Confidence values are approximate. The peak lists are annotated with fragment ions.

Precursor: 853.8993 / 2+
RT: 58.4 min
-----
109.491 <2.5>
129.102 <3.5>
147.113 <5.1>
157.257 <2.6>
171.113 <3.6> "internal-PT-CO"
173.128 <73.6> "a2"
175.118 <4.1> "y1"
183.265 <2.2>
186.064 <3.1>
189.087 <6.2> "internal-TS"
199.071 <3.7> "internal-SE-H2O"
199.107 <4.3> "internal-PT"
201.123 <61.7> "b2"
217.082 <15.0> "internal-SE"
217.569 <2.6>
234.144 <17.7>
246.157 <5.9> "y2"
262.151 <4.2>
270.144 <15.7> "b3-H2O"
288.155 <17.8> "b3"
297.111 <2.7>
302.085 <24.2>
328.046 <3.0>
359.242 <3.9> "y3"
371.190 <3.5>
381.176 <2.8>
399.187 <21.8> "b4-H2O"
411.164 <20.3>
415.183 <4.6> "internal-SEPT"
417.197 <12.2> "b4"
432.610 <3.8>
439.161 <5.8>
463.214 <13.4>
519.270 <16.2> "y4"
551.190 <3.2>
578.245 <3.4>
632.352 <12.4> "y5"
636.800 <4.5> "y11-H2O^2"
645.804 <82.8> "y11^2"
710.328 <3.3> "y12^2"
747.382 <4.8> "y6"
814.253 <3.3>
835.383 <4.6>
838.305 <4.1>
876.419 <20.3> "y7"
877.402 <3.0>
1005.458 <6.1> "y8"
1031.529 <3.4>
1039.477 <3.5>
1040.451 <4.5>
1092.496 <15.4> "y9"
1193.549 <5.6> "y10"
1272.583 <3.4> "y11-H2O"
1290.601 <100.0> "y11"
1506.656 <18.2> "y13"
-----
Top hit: TVSEPTSEEDIC[Carbamidomethyl]LAR (confidence 0.99)
PTMs: carbamidomethylation on C12 | Formula: C69H115N19O29S | Error: +0.7 ppm | Matched intensity: 78% | Cleavages seen: 13 of 14 | Order not fixed by the main ion series: T1-V2

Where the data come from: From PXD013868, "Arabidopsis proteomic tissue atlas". The biological material was derived from Arabidopsis thaliana. Tissues homogenized, trypsin digested; full proteome fractionated by hydrophilic strong anion exchange (24 fractions), phosphopeptides IMAC-enriched and basic RP fractionated; native SEC (Superose 6, 80 fractions); DDA on Q Exactive HF. Experimental condition: strain: Columbia-0; genotype: wild type. The digesting enzyme was trypsin. How were the spectra acquired? On Q Exactive HF, using HCD.